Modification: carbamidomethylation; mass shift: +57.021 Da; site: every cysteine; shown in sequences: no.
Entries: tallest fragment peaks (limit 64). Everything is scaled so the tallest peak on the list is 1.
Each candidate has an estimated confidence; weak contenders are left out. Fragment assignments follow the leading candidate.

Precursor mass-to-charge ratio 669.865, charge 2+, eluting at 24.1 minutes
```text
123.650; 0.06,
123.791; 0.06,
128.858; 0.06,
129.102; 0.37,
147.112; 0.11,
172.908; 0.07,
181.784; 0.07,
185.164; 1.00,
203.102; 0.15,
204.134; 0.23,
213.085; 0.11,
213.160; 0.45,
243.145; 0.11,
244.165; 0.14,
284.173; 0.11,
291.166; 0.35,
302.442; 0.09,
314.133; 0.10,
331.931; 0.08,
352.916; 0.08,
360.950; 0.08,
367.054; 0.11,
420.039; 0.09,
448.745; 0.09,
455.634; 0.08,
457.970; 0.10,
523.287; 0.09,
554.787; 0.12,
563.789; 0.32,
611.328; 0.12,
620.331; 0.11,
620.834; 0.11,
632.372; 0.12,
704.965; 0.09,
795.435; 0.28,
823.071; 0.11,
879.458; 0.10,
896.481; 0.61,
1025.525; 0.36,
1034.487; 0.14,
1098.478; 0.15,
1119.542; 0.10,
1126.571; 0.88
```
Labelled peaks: y1-H2O at 129.102; y1 at 147.112; a2 at 185.164; y2 at 204.134; b2 at 213.160; internal-NK at 243.145; y3 at 291.166; y8++ at 448.745; y10-H2O++ at 554.787; y10++ at 563.789; y11-H2O++ at 611.328; y11++ at 620.331; y11++ isotope at 620.834; y6 at 632.372; y7 at 795.435; y8-NH3 at 879.458; y8 at 896.481; y9 at 1025.525; y10 at 1126.571
Peptide candidates:
#1 VLTETYNKVSGK [confident, 99%]
Formula: C59H99N15O20; Calculated monoisotopic mass: 1337.7191 Da; Share of listed intensity explained: 72%; Backbone bonds with an ion: 9 of 11; Protein match: Uncharacterized protein (Fjoh_4324, A5FBU3); Residues: 190-201; Taxon: Flavobacterium johnsoniae; Measured neutral mass: 1337.715 Da; Residues the ladder does not order: N7-V9

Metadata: The origin of the sample is Flavobacterium johnsoniae UW101. Recorded for this sample: strain: UW101; extract: SDS-PAGE gel bands, trypsin digest. Proteins were subjected to digestion with trypsin. The peptides were measured on Orbitrap Fusion Lumos.